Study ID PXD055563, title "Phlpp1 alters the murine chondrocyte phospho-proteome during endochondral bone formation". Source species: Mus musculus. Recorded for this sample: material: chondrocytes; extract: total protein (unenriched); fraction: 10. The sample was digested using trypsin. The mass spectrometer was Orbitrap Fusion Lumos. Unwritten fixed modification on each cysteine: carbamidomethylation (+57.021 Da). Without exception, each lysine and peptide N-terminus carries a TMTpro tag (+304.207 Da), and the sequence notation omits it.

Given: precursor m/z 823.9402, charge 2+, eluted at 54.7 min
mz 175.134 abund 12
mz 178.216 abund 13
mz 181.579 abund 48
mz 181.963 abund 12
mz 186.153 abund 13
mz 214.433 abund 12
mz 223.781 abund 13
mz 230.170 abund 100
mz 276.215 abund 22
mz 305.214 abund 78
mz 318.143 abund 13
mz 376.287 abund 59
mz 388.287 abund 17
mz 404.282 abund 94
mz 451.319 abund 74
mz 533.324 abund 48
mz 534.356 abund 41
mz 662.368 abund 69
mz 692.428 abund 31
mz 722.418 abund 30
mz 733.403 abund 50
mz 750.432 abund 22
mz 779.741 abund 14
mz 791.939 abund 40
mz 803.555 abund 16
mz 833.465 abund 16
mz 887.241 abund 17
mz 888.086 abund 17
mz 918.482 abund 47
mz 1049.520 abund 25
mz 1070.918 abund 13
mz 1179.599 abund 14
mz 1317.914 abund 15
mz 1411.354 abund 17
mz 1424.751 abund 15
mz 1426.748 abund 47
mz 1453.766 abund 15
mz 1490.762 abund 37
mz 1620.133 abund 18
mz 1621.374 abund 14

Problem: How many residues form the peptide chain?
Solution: 9 residues in total.

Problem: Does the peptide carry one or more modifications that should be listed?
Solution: Yes, namely oxidation on M8.

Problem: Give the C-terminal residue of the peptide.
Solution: K, that is, lysine.

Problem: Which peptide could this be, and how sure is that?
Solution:
1. VEEAQGMM(+15.99)K (confidence 95%)
2. VEEAQGM(+15.99)MK (confidence 5%)

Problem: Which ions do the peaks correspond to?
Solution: tag ion = 305.214, a1 = 376.287, b1 = 404.282, y1 = 451.319, b2 = 533.324, y2-CH4SO = 534.356, b3 = 662.368, y4-CH4SO = 722.418, b4 = 733.403, precursor-CH4SO++ = 791.939, b6 = 918.482, b7 = 1049.520, y8-CH4SO = 1179.599

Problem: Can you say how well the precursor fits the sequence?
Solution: Computed m/z 823.9405, giving -0.4 ppm error.

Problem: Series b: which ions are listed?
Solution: b1, b2, b3, b4, b6 and b7.

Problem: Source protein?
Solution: Luc7-like protein 3 (Luc7l3, Q5SUF2), residues 152 to 160.